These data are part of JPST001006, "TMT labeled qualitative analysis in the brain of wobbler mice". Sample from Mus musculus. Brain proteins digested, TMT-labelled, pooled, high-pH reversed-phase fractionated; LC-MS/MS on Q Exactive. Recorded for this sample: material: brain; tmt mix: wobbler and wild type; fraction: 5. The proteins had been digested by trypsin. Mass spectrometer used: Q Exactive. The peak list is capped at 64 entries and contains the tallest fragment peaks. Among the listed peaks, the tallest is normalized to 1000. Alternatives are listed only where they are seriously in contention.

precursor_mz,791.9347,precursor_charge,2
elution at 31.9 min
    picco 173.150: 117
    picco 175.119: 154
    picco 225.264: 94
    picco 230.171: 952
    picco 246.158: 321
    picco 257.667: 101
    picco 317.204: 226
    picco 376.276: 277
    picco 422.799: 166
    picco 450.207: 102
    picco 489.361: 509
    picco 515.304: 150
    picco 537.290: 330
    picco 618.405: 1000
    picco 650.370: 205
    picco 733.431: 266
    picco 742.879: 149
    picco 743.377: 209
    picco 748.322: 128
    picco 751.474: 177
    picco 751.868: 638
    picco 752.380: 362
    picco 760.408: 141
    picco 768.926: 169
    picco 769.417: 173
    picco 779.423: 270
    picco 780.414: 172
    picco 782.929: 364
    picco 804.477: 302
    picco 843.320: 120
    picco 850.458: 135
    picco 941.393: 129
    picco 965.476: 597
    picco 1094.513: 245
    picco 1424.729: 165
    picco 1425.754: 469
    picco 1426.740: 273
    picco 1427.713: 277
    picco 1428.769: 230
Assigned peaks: 376.276 (y1); 489.361 (y2); 618.405 (y3); 733.431 (y4); 804.477 (y5); 317.204 (b1); 537.290 (b3); 650.370 (b4); 779.423 (b5); 850.458 (b6); 965.476 (b7); 1094.513 (b8); 782.929 (precursor-H2O++); 230.171 (tag ion)
Top hit: [+229.1629]-SGYIEAN[+0.9840]ELK[+229.1629]
Confidence in the match: 0.99
Modified residues: a TMT 6/10/11-plex tag on the N-terminus, deamidation on N7 and a TMT 6/10/11-plex tag on K10; Elemental formula: C65[13C]8H117N13[15N]2O23; Calculated monoisotopic mass: 1581.8656 Da; Share of listed intensity explained: 52%; Bond coverage: 8 of 9; Source protein: Calretinin (Calb2, Q08331); Location: 124-133; Protein's organism: Mus musculus